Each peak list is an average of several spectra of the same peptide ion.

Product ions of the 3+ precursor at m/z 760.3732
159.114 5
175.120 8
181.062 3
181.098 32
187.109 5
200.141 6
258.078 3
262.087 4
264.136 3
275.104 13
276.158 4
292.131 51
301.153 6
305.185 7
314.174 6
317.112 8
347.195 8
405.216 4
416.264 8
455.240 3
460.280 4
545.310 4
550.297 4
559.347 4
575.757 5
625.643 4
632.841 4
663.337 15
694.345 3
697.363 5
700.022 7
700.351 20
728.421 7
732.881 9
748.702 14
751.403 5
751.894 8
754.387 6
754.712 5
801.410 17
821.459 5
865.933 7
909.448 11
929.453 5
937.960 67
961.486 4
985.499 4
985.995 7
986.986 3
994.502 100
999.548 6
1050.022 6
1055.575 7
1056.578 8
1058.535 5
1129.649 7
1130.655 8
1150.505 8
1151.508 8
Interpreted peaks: y1 175.120 | a2 264.136 | b2-NH3 275.104 | b2 292.131 | b3 405.216 | y4 416.264 | y5 545.310 | y17^3 625.643 | y11^2 632.841 | y18^3 663.337 | y12^2 697.363 | y13^2 732.881 | y14^2 801.410 | y7 821.459 | y15^2 865.933 | y16^2 909.448 | y17-NH3^2 929.453 | y17^2 937.960 | y18-H2O^2 985.499 | y18-NH3^2 985.995 | y18^2 994.502 | y19-NH3^2 1050.022 | y19^2 1058.535
Top hit: YQLGSEHAERTGEYLEGIAR
Match confidence: 99%
Modified residues: none; Calculated mass: 2278.0978 Da; Intensity explained: 60%; Protein: Ribosomal RNA large subunit methyltransferase J (rlmJ, P37634); Position in protein: 48-67; Stretches of unproven order: R10-E13, Y14-L15, G17-A19

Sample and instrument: The sample under study is from Escherichia coli. Fragmentation | HCD.